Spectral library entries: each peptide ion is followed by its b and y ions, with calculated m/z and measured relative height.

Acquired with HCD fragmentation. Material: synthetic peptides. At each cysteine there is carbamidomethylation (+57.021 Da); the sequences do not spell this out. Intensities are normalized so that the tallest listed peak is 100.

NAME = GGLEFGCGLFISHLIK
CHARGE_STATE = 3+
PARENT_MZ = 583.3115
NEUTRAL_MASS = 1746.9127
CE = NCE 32
mz  I  ion
115.050  7.5  b_2
147.113  38.2  y_1
228.134  56.2  b_3
260.197  22.1  y_2
299.190  1.3  y_5(2+)
355.732  2.2  y_6(2+)
357.177  22.2  b_4
373.281  13.7  y_3
429.266  9.4  y_7(2+)
485.808  4.0  y_8(2+)
504.245  4.1  b_5
510.340  22.3  y_4
514.319  12.9  y_9(2+)
594.334  22.4  y_10(2+)
597.372  74.8  y_5
622.845  49.8  y_11(2+)
696.379  52.2  y_12(2+)
710.456  58.6  y_6
760.900  20.9  y_13(2+)
778.319  3.0  b_8
817.442  3.4  y_14(2+)
857.524  100.0  y_7
891.403  1.5  b_9
970.608  15.6  y_8
1027.630  48.2  y_9
1187.661  8.0  y_10
1244.682  20.5  y_11
1391.750  1.0  y_12

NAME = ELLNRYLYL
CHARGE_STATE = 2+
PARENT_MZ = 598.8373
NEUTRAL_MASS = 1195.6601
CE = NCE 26
mz  I  ion
132.102  17.7  y_1
243.134  19.5  b_2
295.165  80.0  y_2
356.218  1.3  b_3
395.216  2.9  b_6(2+)
408.249  2.5  y_3
451.758  5.0  b_7(2+)
477.774  3.1  y_7(2+)
533.290  4.9  b_8(2+)
571.313  1.3  y_4
626.362  5.0  b_5
727.414  5.9  y_5
789.425  14.3  b_6
841.457  31.4  y_6
902.509  100.0  b_7
954.541  51.3  y_7
1065.573  23.4  b_8
1067.625  2.0  y_8

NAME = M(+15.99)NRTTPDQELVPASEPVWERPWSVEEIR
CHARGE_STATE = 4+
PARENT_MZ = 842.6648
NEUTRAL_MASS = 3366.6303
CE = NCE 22
mz  I  ion
175.119  0.6  y_1
418.187  0.3  b_3
480.714  3.3  b_8(2+)
496.253  0.2  y_11(3+)
519.234  0.6  b_4
545.235  46.3  b_9(2+)
561.626  1.1  y_13(3+)
586.315  0.3  y_9(2+)
601.777  65.6  b_10(2+)
620.282  6.4  b_5
651.311  44.2  b_11(2+)
689.681  61.9  y_17(3+)
699.838  0.9  b_12(2+)
722.704  5.4  y_18(3+)
735.356  0.9  b_13(2+)
743.875  0.6  y_11(2+)
778.872  0.4  b_14(2+)
793.410  0.5  y_12(2+)
832.362  1.3  b_7
841.936  11.9  y_13(2+)
906.457  1.4  y_14(2+)
949.973  4.1  y_15(2+)
950.475  4.2  y_24(3+)
960.420  1.1  b_8
985.492  2.2  y_16(2+)
1034.018  100.0  y_17(2+)
1083.553  4.8  y_18(2+)
1089.463  5.0  b_9
1140.095  1.0  y_19(2+)
1202.547  5.4  b_10
1301.615  14.1  b_11

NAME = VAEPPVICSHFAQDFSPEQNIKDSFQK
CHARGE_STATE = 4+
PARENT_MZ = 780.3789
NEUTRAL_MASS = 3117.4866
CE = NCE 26
mz  I  ion
147.113  8.4  y_1
171.113  41.0  b_2
275.171  3.7  y_2
300.155  16.9  b_3
397.208  1.6  b_4
509.272  7.7  y_4
554.293  4.8  y_9(2+)
624.299  1.8  y_5
667.341  30.0  y_11(2+)
710.857  11.7  y_12(2+)
722.680  2.0  y_18(3+)
751.691  5.9  y_19(3+)
752.394  11.9  y_6
784.391  13.7  y_13(2+)
805.034  19.7  y_20(3+)
841.905  7.6  y_14(2+)
842.729  21.2  y_21(3+)
865.478  2.7  y_7
875.752  7.6  y_22(3+)
905.934  7.8  y_15(2+)
908.103  40.4  y_23(3+)
940.453  100.0  y_24(3+)
941.453  38.3  y_16(2+)
941.943  6.4  b_17(2+)
979.521  4.7  y_8
983.468  3.9  y_25(3+)
1007.147  2.9  y_26(3+)
1014.987  6.0  y_17(2+)
1083.516  3.1  y_18(2+)
1127.032  2.5  y_19(2+)
1207.047  5.3  y_20(2+)
1263.589  2.1  y_21(2+)
1333.675  8.0  y_11
1361.650  3.9  y_23(2+)
1420.707  2.8  y_12
1486.698  4.1  b_26(2+)

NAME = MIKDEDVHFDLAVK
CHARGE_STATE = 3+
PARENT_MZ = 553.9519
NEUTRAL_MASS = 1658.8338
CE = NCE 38
mz  I  ion
147.113  100.0  y_1
245.132  19.0  b_2
246.181  54.4  y_2
317.218  20.2  y_3
415.232  39.3  y_7(2+)
430.302  31.2  y_4
464.766  10.8  y_8(2+)
484.729  12.2  b_8(2+)
522.280  4.1  y_9(2+)
545.329  21.8  y_5
558.263  1.8  b_9(2+)
586.801  3.8  y_10(2+)
615.777  40.6  b_10(2+)
617.296  4.0  b_5
644.314  15.6  y_11(2+)
672.319  8.2  b_11(2+)
692.398  50.5  y_6
708.362  18.8  y_12(2+)
732.323  13.1  b_6
764.904  2.2  y_13(2+)
829.457  28.8  y_7
831.392  7.2  b_7
968.451  4.4  b_8
1172.595  5.7  y_10
1230.546  1.5  b_10
1287.622  10.2  y_11
1414.667  1.6  b_12

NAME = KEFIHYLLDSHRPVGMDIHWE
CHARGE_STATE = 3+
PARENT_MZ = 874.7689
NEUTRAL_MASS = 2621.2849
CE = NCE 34
mz  I  ion
148.060  20.6  y_1
258.145  29.5  b_2
334.140  74.5  y_2
405.213  35.9  b_3
471.199  78.7  y_3
518.297  32.4  b_4
584.283  24.2  y_4
655.356  61.9  b_5
732.346  8.4  y_12(2+)
770.407  9.1  b_12(2+)
818.420  68.5  b_6
846.402  8.5  y_14(2+)
868.468  8.2  b_14(2+)
931.504  17.1  b_7
984.475  17.7  y_16(2+)
1020.012  100.0  b_17(2+)
1053.005  11.7  y_17(2+)
1076.554  23.9  b_18(2+)
1083.493  7.6  y_9
1159.615  20.3  b_9

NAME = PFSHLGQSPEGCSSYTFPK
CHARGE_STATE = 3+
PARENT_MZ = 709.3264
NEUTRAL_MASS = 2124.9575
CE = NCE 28
mz  I  ion
147.113  7.8  y_1
244.166  64.0  y_2
245.128  7.8  b_2
291.655  1.5  b_5(2+)
320.166  2.2  b_6(2+)
332.160  2.6  b_3
384.195  24.3  b_7(2+)
391.234  16.0  y_3
415.208  1.2  y_7(2+)
427.711  37.5  b_8(2+)
469.219  17.4  b_4
476.238  13.0  b_9(2+)
492.282  12.0  y_4
495.223  8.6  y_8(2+)
523.734  3.9  y_9(2+)
540.759  27.1  b_10(2+)
569.270  13.2  b_11(2+)
582.303  20.1  b_5
636.782  100.0  y_11(2+)
639.325  9.9  b_6
649.285  6.8  b_12(2+)
655.345  12.5  y_5
680.298  26.7  y_12(2+)
692.801  3.3  b_13(2+)
736.317  2.8  b_14(2+)
742.377  22.9  y_6
767.383  30.2  b_7
772.838  2.3  y_14(2+)
829.409  44.3  y_7
854.416  58.3  b_8
868.373  3.5  b_16(2+)
941.425  4.1  y_17(2+)
941.907  6.2  b_17(2+)
989.440  15.1  y_8
990.433  8.0  b_18(2+)
1014.960  7.7  y_18(2+)
1046.461  49.8  y_9
1080.511  8.4  b_10
1137.532  5.7  b_11
1175.504  15.3  y_10
1272.557  24.8  y_11
1359.589  4.5  y_12

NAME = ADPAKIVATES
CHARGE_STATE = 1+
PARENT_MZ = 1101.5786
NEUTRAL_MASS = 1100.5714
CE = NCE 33
mz  I  ion
187.071  3.0  b_2
284.124  43.6  b_3
355.161  62.2  b_4
483.256  35.9  b_5
596.340  100.0  b_6
695.409  41.0  b_7
747.425  10.1  y_7
766.446  14.3  b_8
867.493  7.0  b_9
915.515  15.3  y_9
996.536  2.8  b_10